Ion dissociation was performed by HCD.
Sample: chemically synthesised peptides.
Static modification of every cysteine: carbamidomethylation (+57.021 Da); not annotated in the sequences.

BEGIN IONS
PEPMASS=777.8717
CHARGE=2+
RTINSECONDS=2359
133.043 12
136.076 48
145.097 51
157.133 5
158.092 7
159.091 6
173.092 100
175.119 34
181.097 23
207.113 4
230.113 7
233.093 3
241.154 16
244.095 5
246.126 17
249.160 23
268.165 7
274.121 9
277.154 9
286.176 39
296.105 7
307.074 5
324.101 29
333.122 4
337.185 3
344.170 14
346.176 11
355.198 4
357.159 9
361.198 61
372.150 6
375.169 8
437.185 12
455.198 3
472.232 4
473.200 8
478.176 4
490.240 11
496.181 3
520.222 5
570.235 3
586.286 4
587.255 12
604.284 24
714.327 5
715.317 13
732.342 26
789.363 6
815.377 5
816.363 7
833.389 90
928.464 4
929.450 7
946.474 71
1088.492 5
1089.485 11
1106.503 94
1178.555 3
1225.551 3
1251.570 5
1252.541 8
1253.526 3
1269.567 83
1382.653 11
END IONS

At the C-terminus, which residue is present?
R, that is, arginine.

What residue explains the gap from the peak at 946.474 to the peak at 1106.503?
They sit 160.029 apart, and that matches cysteine (C) with carbamidomethylation (residue mass 160.031).

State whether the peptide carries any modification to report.
No reportable modification.

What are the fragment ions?
175.119: y1 | 361.198: y2 | 490.240: y3 | 604.284: y4 | 732.342: y5 | 833.389: y6 | 946.474: y7 | 1106.503: y8 | 1269.567: y9 | 1382.653: y10 | 173.092: b2 | 286.176: b3 | 158.092: y1-NH3 | 344.170: y2-NH3 | 472.232: y3-H2O | 587.255: y4-NH3 | 714.327: y5-H2O | 715.317: y5-NH3 | 815.377: y6-H2O | 816.363: y6-NH3 | 928.464: y7-H2O | 929.450: y7-NH3 | 1088.492: y8-H2O | 1089.485: y8-NH3 | 1252.541: y9-NH3 | 268.165: b3-H2O | 145.097: a2 | 230.113: internal TQ | 244.095: internal NE | 246.126: internal CL-CO | 249.160: internal IY-CO | 274.121: internal CL | 277.154: internal IY | 296.105: internal YC-CO | 324.101: internal YC | 357.159: internal CLT-H2O | 372.150: internal QNE | 375.169: internal CLT | 437.185: internal IYC | 473.200: internal TQNE | 133.043: imm. C(cam) | 136.076: imm. Y | 159.091: imm. W

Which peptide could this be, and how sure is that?
TAIYCLTQNEWR
Match probability: 0.99
Lower-ranked matches: none in contention

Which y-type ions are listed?
y1, y2, y3, y4, y5, y6, y7, y8, y9 and y10.

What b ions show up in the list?
b2 and b3.

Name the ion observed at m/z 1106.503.
The ion y8 accounts for m/z 1106.503: the last 8 residues (CLTQNEWR), charge 1+.

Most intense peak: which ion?
At m/z 173.092: b2, corresponding to the first 2 residues (TA), charge 1+.